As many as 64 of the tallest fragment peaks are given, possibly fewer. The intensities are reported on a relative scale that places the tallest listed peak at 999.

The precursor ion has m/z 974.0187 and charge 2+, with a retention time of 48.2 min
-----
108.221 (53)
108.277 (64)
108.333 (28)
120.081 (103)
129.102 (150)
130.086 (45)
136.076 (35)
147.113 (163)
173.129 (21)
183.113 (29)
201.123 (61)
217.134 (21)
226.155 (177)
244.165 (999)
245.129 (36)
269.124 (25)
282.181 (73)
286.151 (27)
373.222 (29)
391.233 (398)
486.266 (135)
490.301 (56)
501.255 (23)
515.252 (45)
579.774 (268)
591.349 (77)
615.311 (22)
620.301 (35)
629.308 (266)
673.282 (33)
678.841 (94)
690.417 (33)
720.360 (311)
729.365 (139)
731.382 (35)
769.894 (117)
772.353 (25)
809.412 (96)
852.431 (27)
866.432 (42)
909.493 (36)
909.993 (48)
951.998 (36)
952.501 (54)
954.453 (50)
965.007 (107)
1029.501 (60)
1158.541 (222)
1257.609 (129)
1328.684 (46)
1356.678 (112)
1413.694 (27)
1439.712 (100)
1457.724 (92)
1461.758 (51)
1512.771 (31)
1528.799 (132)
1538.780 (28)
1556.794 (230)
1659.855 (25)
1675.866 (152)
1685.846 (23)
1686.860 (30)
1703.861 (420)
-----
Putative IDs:
1. ERVTPPEGYEVVTVFPK (secure)
PTMs: none | Calculated monoisotopic mass: 1946.0149 Da | Bond coverage: 13 of 16 | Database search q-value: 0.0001 | From protein: PDZ and LIM domain protein 1 (PDLIM1, O00151) | Location: 313-329
Peak annotations:
* 120.081 = immonium F
* 129.102 = y1-H2O
* 130.086 = y1-NH3
* 136.076 = immonium Y
* 147.113 = y1
* 173.129 = int(VT-CO)
* 183.113 = int(VT-H2O)
* 201.123 = int(VT)
* 217.134 = int(FP-CO)
* 226.155 = y2-H2O
* 244.165 = y2
* 245.129 = int(FP)
* 269.124 = b2-NH3
* 286.151 = b2
* 373.222 = y3-H2O
* 391.233 = y3
* 486.266 = b4
* 490.301 = y4
* 515.252 = b9²⁺
* 579.774 = b10²⁺
* 591.349 = y5
* 620.301 = b11-H2O²⁺
* 629.308 = b11²⁺
* 673.282 = int(PPEGYE)
* 678.841 = b12²⁺
* 690.417 = y6
* 720.360 = b13-H2O²⁺
* 729.365 = b13²⁺
* 731.382 = y13²⁺
* 769.894 = b14-H2O²⁺
* 809.412 = b7
* 852.431 = b15²⁺
* 866.432 = b8
* 909.493 = y16²⁺
* 909.993 = y16²⁺+i
* 965.007 = parent-H2O²⁺
* 1029.501 = b9
* 1158.541 = b10
* 1257.609 = b11
* 1328.684 = a12
* 1356.678 = b12
* 1439.712 = b13-H2O
* 1457.724 = b13
* 1461.758 = y13
* 1528.799 = a14
* 1538.780 = b14-H2O
* 1556.794 = b14
* 1675.866 = a15
* 1685.846 = b15-H2O
* 1686.860 = b15-H2O+i
* 1703.861 = b15

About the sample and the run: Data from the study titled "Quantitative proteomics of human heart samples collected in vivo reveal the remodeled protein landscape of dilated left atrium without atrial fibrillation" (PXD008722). Origin (species): Homo sapiens. Sample conditions: material: right atrium biopsy; clinical group: mitral valve regurgitation; fraction: 4. The protease used was trypsin. The instrument was Q Exactive, and the fragmentation method was HCD.